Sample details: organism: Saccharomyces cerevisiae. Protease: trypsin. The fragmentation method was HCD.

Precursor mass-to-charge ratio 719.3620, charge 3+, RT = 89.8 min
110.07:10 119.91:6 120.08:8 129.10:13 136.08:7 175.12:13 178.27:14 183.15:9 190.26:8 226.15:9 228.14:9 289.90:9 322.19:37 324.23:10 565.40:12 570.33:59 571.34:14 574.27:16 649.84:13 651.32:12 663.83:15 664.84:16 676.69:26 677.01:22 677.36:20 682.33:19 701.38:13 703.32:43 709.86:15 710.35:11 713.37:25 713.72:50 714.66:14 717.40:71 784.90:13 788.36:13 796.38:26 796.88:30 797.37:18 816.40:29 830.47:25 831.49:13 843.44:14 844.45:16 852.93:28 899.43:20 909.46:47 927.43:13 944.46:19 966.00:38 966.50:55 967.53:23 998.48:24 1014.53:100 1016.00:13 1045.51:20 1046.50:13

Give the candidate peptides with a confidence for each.
INNENKDAVLTQIEHDFR (99%)

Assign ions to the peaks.
110.07 H immonium
120.08 F immonium
175.12 y1+
228.14 b2+
322.19 y2+
574.27 y4+
664.84 y11++
703.32 y5+
713.37 b6+
816.40 y6+
843.44 y14++
899.43 b8+
927.43 y7-NH3+
944.46 y7+
998.48 b9+
1045.51 y8+

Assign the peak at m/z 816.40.
m/z 816.40 is identified as y6+, representing the last 6 residues (IEHDFR), charge 1+.

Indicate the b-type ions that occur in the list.
b2, b6, b8 and b9.

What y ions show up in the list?
y1, y2, y4, y5, y6, y7, y8, y11 and y14.